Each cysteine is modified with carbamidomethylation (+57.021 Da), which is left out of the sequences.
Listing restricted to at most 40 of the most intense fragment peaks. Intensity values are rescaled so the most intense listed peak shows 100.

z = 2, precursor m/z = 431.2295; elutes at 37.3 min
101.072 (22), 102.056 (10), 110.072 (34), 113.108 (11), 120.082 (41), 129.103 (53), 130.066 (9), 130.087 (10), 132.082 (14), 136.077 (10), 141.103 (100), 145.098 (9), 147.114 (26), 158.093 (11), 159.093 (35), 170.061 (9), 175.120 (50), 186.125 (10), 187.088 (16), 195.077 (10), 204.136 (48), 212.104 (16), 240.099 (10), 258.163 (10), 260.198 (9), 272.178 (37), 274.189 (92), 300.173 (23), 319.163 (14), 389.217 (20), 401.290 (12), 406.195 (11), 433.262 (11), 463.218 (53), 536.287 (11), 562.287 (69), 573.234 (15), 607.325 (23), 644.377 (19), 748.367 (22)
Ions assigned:
ion	m/z
y1 +K	147.11
y2 +G	204.14
y3 +D	319.16
y4 +S	406.20
y5 +G	463.22
y6 +V	562.29
y7 +W	748.37
b2 +IW	300.17
y1-18	129.10
y1-17	130.09
y2-18	186.13
a2	272.18
imm(W)	159.09
Hits: {"IWVGSDGK": "99%"}
Theoretical neutral mass: 860.4392 Da
Measured neutral mass: 860.444 Da
Residues the ladder does not order: none

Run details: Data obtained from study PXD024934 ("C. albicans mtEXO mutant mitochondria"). Derived from Candida albicans. Isolated mitochondria; filter-aided sample preparation with trypsin digestion on 30 kDa spin filters; LC-MS/MS on an LTQ Orbitrap Elite. Sample conditions: material: isolated mitochondria; extract: FASP trypsin digest. Proteins were digested with trypsin. The instrument was LTQ Orbitrap Elite, and the fragmentation method was HCD.